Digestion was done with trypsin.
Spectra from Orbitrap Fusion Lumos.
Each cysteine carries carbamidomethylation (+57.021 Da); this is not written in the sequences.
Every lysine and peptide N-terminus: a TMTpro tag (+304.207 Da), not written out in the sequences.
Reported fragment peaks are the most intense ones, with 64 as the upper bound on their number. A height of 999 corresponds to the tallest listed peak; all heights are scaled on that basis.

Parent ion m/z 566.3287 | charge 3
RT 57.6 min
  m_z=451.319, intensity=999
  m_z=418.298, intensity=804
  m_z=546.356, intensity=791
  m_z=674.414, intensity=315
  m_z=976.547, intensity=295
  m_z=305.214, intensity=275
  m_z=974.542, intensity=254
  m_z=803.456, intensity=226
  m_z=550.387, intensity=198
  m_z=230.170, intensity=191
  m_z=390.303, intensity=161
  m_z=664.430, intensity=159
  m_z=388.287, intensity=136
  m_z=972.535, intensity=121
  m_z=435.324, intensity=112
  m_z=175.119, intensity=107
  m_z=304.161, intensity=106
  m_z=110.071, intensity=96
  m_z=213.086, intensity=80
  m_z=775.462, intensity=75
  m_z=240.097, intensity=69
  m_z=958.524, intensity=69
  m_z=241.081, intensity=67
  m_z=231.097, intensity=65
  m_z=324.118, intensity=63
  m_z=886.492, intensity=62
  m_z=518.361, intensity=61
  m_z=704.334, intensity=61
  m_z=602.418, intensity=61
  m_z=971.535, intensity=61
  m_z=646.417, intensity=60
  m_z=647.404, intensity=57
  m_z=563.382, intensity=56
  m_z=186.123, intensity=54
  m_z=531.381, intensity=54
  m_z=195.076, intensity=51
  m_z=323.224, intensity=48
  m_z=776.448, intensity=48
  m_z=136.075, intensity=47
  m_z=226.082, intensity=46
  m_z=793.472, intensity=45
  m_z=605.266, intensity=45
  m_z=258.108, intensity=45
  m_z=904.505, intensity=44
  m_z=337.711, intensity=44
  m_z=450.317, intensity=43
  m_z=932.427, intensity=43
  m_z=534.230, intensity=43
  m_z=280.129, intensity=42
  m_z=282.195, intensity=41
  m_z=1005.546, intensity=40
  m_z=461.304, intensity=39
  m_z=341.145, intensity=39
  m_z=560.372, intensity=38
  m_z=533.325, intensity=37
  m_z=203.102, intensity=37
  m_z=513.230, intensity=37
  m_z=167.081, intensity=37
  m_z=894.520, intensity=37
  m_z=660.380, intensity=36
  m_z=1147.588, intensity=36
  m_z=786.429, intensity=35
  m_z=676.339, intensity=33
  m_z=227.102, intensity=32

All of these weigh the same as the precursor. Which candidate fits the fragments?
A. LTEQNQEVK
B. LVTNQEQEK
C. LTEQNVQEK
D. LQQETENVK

Answer: D (LQQETENVK).

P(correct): 0.99
Matched peaks: [(451.319, "y1"), (418.298, "b1"), (546.356, "b2"), (674.414, "b3"), (305.214, "intact tag"), (803.456, "b4"), (550.387, "y2"), (390.303, "a1"), (664.430, "y3"), (213.086, "internal-ET-H2O"), (775.462, "y4-H2O"), (240.097, "internal-QE-H2O"), (231.097, "internal-ET"), (886.492, "b5-H2O"), (518.361, "a2"), (646.417, "a3"), (647.404, "y3-NH3"), (776.448, "y4-NH3"), (793.472, "y4"), (258.108, "internal-QE"), (904.505, "b5"), (1005.546, "y6-H2O"), (203.102, "internal-ET-CO"), (894.520, "y5"), (1147.588, "b7"), (786.429, "b4-NH3")]